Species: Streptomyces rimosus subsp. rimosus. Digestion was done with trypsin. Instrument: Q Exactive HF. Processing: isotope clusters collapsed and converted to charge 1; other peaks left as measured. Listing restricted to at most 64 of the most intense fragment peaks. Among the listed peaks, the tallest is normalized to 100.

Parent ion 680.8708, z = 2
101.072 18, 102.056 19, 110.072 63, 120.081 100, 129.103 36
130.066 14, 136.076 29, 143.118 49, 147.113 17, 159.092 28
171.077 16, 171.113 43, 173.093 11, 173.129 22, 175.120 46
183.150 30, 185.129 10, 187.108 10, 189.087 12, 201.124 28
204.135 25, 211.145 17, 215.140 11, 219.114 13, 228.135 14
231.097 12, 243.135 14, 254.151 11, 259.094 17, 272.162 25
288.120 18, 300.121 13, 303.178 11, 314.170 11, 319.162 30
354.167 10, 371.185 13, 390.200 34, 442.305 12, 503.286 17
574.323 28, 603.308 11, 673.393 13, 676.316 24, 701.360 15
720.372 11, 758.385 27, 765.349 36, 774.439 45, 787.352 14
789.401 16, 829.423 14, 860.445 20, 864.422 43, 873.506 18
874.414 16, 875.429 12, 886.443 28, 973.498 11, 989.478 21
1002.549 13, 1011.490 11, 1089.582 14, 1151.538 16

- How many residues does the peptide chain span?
  14 residues in total.

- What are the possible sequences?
  * GLTSEVTVALAN[Deamidated]GK (prob. 0.99)

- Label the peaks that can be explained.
  immonium E at 102.056; y1-H2O at 129.103; a2 at 143.118; y1 at 147.113; b2 at 171.113; y2-NH3 at 187.108; y2 at 204.135; b3-H2O at 254.151; b3 at 272.162; y3 at 319.162; y4 at 390.200; y5 at 503.286; y6 at 574.323; y7 at 673.393; y8 at 774.439; y9 at 873.506; y10 at 1002.549; y11 at 1089.582

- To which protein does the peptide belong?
  UDP-N-acetylmuramate--L-alanine ligase (murC, A0ABY3YWV4), residues 263 to 276.

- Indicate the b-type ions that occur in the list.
  b2 and b3.